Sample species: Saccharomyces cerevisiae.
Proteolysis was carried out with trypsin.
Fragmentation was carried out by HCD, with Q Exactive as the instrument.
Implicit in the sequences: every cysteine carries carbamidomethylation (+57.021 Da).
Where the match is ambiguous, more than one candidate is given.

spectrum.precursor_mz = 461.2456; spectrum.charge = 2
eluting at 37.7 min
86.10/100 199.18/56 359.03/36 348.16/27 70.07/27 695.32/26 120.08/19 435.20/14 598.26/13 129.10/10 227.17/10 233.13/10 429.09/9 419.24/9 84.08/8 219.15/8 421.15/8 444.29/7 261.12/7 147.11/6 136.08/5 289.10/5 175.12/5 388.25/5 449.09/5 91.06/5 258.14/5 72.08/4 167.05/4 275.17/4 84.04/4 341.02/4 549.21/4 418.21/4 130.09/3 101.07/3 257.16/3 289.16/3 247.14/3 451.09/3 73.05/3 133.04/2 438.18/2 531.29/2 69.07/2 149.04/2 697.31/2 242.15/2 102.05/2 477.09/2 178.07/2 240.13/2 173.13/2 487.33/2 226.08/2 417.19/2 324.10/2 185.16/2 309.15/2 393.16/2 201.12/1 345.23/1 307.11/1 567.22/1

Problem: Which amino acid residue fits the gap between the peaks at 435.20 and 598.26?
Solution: That is a gap of 163.06, so it matches tyrosine (Y) (residue mass 163.06).

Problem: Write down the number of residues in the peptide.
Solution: Its length is 7 residues.

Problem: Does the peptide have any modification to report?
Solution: No, nothing to report.

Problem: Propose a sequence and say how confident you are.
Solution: IIPYCQK (very strong)

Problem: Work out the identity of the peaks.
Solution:
- imm L/I, 86.10
- a2, 199.18
- y5++, 348.16
- imm P, 70.07
- y5, 695.32
- y3, 435.20
- y4, 598.26
- y1-H2O, 129.10
- b2, 227.17
- internal PY-CO, 233.13
- imm K-NH3, 84.08
- internal PYC, 421.15
- internal PY, 261.12
- y1, 147.11
- imm Y, 136.08
- internal CQ, 289.10
- y2-NH3, 258.14
- y2, 275.17
- imm Q-NH3, 84.04
- internal PYCQ, 549.21
- y1-NH3, 130.09
- imm Q, 101.07
- y2-H2O, 257.16
- imm C(cam), 133.04
- y3-H2O, 417.19
- internal YC, 324.10

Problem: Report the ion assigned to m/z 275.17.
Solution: The peak at m/z 275.17 is the ion y2, which here means the last 2 residues (QK), charge 1+.